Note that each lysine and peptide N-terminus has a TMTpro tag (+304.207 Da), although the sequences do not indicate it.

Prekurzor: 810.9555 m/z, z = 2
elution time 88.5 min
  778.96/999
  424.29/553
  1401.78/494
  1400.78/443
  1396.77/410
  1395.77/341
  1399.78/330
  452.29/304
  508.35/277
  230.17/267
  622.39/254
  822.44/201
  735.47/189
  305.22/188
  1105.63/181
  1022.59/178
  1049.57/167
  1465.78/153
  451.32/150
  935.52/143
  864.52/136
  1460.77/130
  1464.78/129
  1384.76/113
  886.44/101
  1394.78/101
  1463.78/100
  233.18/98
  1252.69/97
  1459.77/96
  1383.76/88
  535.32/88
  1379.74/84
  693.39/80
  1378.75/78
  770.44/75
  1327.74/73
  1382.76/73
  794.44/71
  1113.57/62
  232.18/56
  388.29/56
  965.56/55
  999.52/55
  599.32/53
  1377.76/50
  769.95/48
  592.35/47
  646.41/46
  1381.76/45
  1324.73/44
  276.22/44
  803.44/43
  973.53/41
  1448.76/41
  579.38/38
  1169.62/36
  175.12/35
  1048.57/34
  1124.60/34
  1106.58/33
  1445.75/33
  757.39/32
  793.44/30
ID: FM(+15.99)GTELNGK [near certain]
Mods: oxidation on M2
Molecular formula: C59[13C]14H119N13[15N]4O21S
Mass error: +7.8 ppm
Backbone bonds with an ion: 8 of 8
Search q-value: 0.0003
Precursor neutral mass: 1619.896 Da
Annotated peaks: 305.22 = tag ion; 424.29 = a1; 451.32 = y1; 452.29 = b1; 508.35 = y2; 535.32 = b2-CH4SO; 592.35 = b3-CH4SO; 599.32 = b2; 622.39 = y3; 693.39 = b4-CH4SO; 735.47 = y4; 757.39 = b4; 778.96 = precursor-CH4SO^2; 822.44 = b5-CH4SO; 864.52 = y5; 886.44 = b5; 935.52 = b6-CH4SO; 965.56 = y6; 999.52 = b6; 1022.59 = y7; 1049.57 = b7-CH4SO; 1105.63 = y8-CH4SO; 1106.58 = b8-CH4SO; 1113.57 = b7; 1169.62 = y8

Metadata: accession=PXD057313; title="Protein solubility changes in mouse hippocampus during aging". The sample under study is from Mus musculus. Enzymatic digestion was performed using trypsin. MS2 spectra: HCD, acquired on Orbitrap Exploris 480.